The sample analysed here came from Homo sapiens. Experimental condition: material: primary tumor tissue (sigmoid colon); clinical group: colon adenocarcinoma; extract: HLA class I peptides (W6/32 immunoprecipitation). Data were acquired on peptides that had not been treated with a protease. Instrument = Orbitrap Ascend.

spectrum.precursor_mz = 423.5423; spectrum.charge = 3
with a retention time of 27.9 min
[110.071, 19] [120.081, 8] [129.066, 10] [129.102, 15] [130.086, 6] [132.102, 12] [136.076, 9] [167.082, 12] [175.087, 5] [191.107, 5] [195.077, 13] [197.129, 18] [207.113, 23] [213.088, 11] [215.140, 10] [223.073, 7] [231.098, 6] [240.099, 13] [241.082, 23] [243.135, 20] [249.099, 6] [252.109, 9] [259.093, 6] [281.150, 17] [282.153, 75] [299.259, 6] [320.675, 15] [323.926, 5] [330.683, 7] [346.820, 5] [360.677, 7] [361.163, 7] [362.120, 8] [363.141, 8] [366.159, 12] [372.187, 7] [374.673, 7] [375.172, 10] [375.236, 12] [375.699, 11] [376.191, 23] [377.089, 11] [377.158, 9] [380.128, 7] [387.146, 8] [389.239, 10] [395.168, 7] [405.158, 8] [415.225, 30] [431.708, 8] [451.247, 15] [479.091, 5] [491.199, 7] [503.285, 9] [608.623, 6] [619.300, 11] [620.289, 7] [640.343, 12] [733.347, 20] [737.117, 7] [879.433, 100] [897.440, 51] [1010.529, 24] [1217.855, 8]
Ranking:
- EEIEQHNKEL (prob. 99%)
Elemental formula: C53H85N15O21
Monoisotopic mass: 1267.6044 Da
Mass error: +0.5 ppm
Share of listed intensity explained: 41%
Peak annotations: 110.07 is imm(H); 132.10 is y1; 231.10 is a2; 241.08 is b2-H2O; 243.14 is y2-H2O; 259.09 is b2; 320.68 is y5++; 372.19 is int NKE; 375.70 is y6-H2O++; 376.19 is y6-NH3++; 377.16 is int EQH-H2O; 389.24 is y3; 395.17 is int EQH; 503.29 is y4; 640.34 is y5; 879.43 is y7-H2O; 897.44 is y7; 1010.53 is y8